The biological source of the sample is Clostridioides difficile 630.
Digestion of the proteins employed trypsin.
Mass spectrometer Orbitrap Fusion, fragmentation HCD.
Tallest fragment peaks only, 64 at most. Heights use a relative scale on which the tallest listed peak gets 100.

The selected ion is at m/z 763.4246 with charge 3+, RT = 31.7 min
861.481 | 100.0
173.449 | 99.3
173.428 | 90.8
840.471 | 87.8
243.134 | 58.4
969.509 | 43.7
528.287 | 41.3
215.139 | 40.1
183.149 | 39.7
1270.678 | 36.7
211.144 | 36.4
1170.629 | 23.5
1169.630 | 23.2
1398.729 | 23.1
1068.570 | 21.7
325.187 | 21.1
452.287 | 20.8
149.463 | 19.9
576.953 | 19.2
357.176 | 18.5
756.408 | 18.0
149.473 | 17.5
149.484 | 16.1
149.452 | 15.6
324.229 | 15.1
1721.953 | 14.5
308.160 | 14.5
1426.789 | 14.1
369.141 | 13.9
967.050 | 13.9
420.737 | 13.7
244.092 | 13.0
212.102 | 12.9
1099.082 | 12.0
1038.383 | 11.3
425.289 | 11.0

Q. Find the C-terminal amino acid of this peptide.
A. Arginine, symbol R.

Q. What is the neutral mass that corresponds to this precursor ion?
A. With 1.00728 as the proton mass, (m/z − 1.00728) × 3 = 2287.252 Da.

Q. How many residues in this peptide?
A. 20 amino acid residues.

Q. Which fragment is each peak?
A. internal PL-CO at 183.149; internal PL at 211.144; internal NP at 212.102; a2 at 215.139; b2 at 243.134; internal EN at 244.092; internal LPL at 324.229; internal NPL at 325.187; b3 at 357.176; y7^2+ at 420.737; internal PLLQ at 452.287; y4 at 528.287; y13^2+ at 756.408; y7 at 840.471; y15^2+ at 861.481; y8 at 969.509; y9 at 1068.570; y10 at 1169.630; y10 M+1 at 1170.629; y11 at 1270.678; y12 at 1398.729; y15 at 1721.953

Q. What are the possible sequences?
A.
- IENPLPLLQTTVEPSKPQQR (99%)